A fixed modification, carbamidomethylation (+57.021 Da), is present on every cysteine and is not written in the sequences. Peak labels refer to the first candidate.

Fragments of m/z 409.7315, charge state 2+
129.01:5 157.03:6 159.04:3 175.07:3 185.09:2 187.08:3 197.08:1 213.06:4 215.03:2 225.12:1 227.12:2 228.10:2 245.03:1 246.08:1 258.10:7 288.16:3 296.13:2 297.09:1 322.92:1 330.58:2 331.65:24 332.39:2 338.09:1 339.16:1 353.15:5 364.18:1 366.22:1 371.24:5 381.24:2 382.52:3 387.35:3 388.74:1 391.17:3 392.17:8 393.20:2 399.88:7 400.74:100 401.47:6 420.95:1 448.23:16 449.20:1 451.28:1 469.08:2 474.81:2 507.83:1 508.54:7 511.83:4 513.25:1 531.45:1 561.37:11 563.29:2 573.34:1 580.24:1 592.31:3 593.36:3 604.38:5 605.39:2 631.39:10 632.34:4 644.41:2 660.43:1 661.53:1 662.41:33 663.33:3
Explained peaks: 175.07 y1 +R; 288.16 y2 +I; 448.23 y3 +C; 561.37 y4 +I; 662.41 y5 +T; 331.65 y5^2; 258.10 b3 +GVT; 371.24 b4 +I; 353.15 b4-18; 129.01 a2; 400.74 prec-18^2; 449.20 y3 M+1; 663.33 y5 M+1
Suggested sequence: GVTICIR [99%]
Elemental formula: C34H63N11O10S
Error: +0.5 ppm
Intensity explained: 62%
Backbone bonds with an ion: 5 of 6
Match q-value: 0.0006

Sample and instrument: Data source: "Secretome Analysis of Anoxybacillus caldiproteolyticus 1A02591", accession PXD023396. Organism of origin: Thermaerobacillus caldiproteolyticus. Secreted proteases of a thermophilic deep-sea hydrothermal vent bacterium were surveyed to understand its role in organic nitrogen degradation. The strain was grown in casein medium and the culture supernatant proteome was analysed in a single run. Recorded for this sample: strain: 1A02591; material: culture supernatant (secretome); medium: casein medium (0.3% casein, 0.2% yeast extract, artificial seawater, pH 7.5); time: 12 h growth at 55°C; extract: TCA/acetone precipitated proteins, trypsin digest; genome: JAEILW000000000. The digestion used trypsin. Fragment spectra were generated by CID and measured on LTQ Orbitrap Elite. MS2 resolution: low (0.5 m/z tolerance).